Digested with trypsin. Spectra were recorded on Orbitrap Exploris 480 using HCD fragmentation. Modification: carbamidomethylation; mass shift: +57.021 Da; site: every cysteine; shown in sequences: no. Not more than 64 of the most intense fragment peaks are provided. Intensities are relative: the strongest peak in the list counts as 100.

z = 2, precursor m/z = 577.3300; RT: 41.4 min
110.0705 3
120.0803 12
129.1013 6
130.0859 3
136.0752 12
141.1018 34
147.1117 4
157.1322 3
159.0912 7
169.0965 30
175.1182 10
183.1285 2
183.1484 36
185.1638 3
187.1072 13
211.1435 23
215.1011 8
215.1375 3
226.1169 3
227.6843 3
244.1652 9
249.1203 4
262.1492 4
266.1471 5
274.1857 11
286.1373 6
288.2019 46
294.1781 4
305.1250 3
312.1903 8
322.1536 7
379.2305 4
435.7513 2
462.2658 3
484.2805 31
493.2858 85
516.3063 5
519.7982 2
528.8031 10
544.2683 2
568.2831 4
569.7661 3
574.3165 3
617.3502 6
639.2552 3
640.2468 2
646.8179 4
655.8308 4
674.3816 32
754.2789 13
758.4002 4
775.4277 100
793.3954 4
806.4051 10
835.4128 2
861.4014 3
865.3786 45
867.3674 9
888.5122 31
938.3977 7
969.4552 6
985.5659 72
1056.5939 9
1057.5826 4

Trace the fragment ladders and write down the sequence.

A precursor at m/z 577.3300 with charge 2+ means a neutral mass of 1152.645 Da.

y ladder, starting at 19.018 for water plus a proton, read from the C-terminus:
y1 175.1182: +156.1004 = R
y2 274.1857: +99.0675 = V
y4 516.3063: +242.1206 = a mass that would fit E + L/I, or K + N, or N + Q
y5 617.3502: +101.0439 = T
y6 674.3816: +57.0314 = G
y7 775.4277: +101.0461 = T
y8 888.5122: +113.0845 = L/I
y9 985.5659: +97.0537 = P
y10 1056.5939: +71.0280 = A
Final y -> MH+: 97.06 = P

From the N-terminus, the b series, with one proton (1.007) as its origin:
b2 169.0965: +168.0892 = a mass that would fit A + P
b3 266.1471: +97.0506 = P
b4 379.2305: +113.0834 = L/I

Sequence with mass gaps: PAPLTGT[242.1206]VR. L is written for L/I.

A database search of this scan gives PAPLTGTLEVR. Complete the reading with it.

242.1206 Da is LE, whose residues add up to 242.127.
Calculated mass 1152.650 Da; observed 1152.645 Da.

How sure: secure, 99%
Marked peaks: 175.1182 is y1, 274.1857 is y2, 516.3063 is y4, 617.3502 is y5, 674.3816 is y6, 775.4277 is y7, 888.5122 is y8, 985.5659 is y9, 493.2858 is y9^2+, 1056.5939 is y10, 528.8031 is y10^2+, 169.0965 is b2, 266.1471 is b3, 379.2305 is b4, 758.4002 is y7-NH3, 435.7513 is y8-H2O^2+, 484.2805 is y9-H2O^2+, 519.7982 is y10-H2O^2+, 462.2658 is b5-H2O, 141.1018 is a2, 183.1484 is internal-PL-CO, 211.1435 is internal-PL, 215.1375 is internal-LT, 294.1781 is internal-PLT-H2O, 312.1903 is internal-PLT